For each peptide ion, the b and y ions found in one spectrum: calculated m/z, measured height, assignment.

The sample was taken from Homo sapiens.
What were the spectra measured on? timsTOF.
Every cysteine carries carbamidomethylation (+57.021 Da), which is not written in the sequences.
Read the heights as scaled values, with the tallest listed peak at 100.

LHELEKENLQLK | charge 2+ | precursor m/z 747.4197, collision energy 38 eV
380.193 100 b3
493.277 94 b4
615.382 61 y5
1001.563 47 y8
1106.584 61 b9
1243.689 48 y10

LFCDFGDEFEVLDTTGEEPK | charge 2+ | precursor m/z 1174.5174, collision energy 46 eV
244.166 64 y2
373.208 60 y3
502.251 31 y4
536.217 30 b4
559.272 35 y5
660.320 90 y6
683.286 35 b5
761.368 44 y7
855.334 35 b7
876.395 25 y8
984.377 20 b8
989.479 39 y9
1088.547 43 y10
1131.445 100 b9
1217.590 48 y11
1260.488 21 b10
1364.658 36 y12
1493.701 79 y13
1608.728 63 y14

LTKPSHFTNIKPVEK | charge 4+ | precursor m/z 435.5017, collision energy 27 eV
276.155 30 y2
357.231 36 y6^2
375.224 42 y3
414.253 65 y7^2
472.277 100 y4
538.311 55 y9^2
570.314 29 b10^2
600.372 26 y5
606.840 31 y10^2
650.356 62 y11^2
664.378 25 b6
698.883 83 y12^2
713.456 21 y6
811.446 14 b7
827.499 19 y7
928.546 27 y8
1026.537 22 b9
1075.615 15 y9

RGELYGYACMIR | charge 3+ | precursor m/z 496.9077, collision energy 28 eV
310.164 44 b5^2
343.172 37 b3
407.191 45 y6^2
419.243 100 y3
455.725 36 b8^2
456.257 56 b4
579.274 43 y4
619.320 16 b5
650.311 63 y5
676.341 95 b6
813.375 24 y6
839.405 40 b7
870.396 26 y7
910.442 12 b8

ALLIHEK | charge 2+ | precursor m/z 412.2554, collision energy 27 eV
276.155 27 y2
298.213 23 b3
413.214 68 y3
526.298 30 y4
639.382 100 y5
752.466 19 y6

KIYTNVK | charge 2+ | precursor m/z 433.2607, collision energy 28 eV
242.186 40 b2
360.224 23 y3
405.250 10 b3
461.272 71 y4
506.297 30 b4
620.340 35 b5
624.335 89 y5
719.409 8 b6
737.419 100 y6

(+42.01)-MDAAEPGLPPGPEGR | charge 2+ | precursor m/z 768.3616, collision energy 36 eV
289.085 52 b2
360.122 52 b3
431.159 95 b4
458.236 49 y4
515.257 35 y5
560.202 86 b5
612.310 27 y6
657.255 19 b6
709.363 100 y7
714.276 84 b7
827.360 34 b8
879.468 28 y9
976.521 61 y10
1021.466 29 b10
1078.487 37 b11
1105.564 43 y11
1176.601 15 y12
1247.638 58 y13
1304.583 49 b13
1361.604 27 b14

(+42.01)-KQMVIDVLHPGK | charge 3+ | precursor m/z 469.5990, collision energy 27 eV
299.171 64 b2
301.187 57 y3
430.212 55 b3
438.246 54 y4
529.280 100 b4
551.330 87 y5
642.364 36 b5
650.398 70 y6
757.391 32 b6
765.425 76 y7
856.460 27 b7
878.509 62 y8

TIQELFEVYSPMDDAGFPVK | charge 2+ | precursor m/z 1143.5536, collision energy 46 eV
343.198 78 b3
343.234 88 y3
472.240 57 b4
547.324 41 y5
585.324 59 b5
732.393 35 b6
733.388 68 y7
848.415 99 y8
861.435 100 b7
960.504 19 b8
979.455 33 y9
1076.508 65 y10
1123.567 80 b9
1163.540 59 y11
1210.599 41 b10
1326.604 37 y12
1554.714 55 y14

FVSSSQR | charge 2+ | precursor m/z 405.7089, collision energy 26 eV
247.144 25 b2
303.178 13 y2
390.210 30 y3
477.242 27 y4
564.274 100 y5
663.342 12 y6

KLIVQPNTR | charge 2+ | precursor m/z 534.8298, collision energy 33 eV
242.186 16 b2
355.270 24 b3
390.210 13 y3
454.339 18 b4
487.262 75 y4
582.397 24 b5
615.321 70 y5
714.389 100 y6
827.473 80 y7
894.541 17 b8
940.557 31 y8

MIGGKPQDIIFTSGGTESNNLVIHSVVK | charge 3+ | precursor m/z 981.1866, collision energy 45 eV
359.175 96 b4
432.282 42 y4
487.270 28 b5
569.341 59 y5
682.425 45 y6
712.381 75 b7
748.907 51 y14^2
781.493 59 y7
820.934 45 y16^2
827.408 48 b8
894.577 44 y8
940.492 39 b9
1053.576 29 b10
1081.033 50 b21^2
1130.568 100 b22^2
1200.645 48 b11
1209.695 20 y11
1228.145 53 y23^2
1301.692 35 b12
1338.738 37 y12
1349.214 50 y26^2

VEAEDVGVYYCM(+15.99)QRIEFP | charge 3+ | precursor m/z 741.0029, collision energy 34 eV
229.118 100 b2
392.182 93 y3
544.225 37 b5
643.293 51 b6
858.871 93 b14^2
915.413 79 b15^2
979.935 51 b16^2
996.945 50 y16^2